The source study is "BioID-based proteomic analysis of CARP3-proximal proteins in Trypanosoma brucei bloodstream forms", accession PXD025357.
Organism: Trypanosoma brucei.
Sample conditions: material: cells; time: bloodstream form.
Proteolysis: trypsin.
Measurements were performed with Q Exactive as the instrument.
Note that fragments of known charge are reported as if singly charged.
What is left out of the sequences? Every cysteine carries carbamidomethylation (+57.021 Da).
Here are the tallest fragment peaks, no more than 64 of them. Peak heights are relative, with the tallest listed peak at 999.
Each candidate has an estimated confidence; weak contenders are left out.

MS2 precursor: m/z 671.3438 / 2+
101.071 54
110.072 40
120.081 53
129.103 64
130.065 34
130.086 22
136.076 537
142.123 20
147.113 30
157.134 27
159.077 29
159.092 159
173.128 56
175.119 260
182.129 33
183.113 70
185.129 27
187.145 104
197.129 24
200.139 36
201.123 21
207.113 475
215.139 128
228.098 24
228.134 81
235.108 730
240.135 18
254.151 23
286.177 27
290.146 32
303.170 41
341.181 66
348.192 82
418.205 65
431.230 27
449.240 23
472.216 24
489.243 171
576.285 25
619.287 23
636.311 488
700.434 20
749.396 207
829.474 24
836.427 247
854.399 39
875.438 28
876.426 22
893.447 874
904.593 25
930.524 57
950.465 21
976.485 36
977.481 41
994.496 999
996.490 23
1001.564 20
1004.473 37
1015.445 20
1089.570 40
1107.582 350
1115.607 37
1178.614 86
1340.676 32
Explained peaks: 101.071 Q immonium, 120.081 F immonium, 136.076 Y immonium, 157.134 internal AL-CO, 159.077 internal TG, 173.128 internal SI-CO, 175.119 y1, 183.113 internal SI-H2O, 185.129 internal AL, 187.145 internal LT-CO, 197.129 internal LT-H2O, 201.123 internal SI, 207.113 a2, 215.139 internal LT, 235.108 b2, 286.177 internal ALT, 290.146 y2, 348.192 b3, 418.205 y3, 431.230 b4-H2O, 449.240 b4, 472.216 y4-NH3, 489.243 y4, 619.287 y5-NH3, 636.311 y5, 749.396 y6, 836.427 y7, 875.438 y8-H2O, 876.426 y8-NH3, 893.447 y8, 976.485 y9-H2O, 977.481 y9-H2O M+1, 994.496 y9, 1089.570 y10-H2O, 1107.582 y10, 1178.614 y11
Candidate peptides:
1) YALTGSIFAQDR: 0.99
Backbone bonds with an ion: 11 of 11 | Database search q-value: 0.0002 | Source protein: Multifunctional fusion protein (Tb10.70.4280, Q38BS5) | Protein positions: 467-478 | Protein's organism: Trypanosoma brucei | Measured neutral mass: 1340.673 Da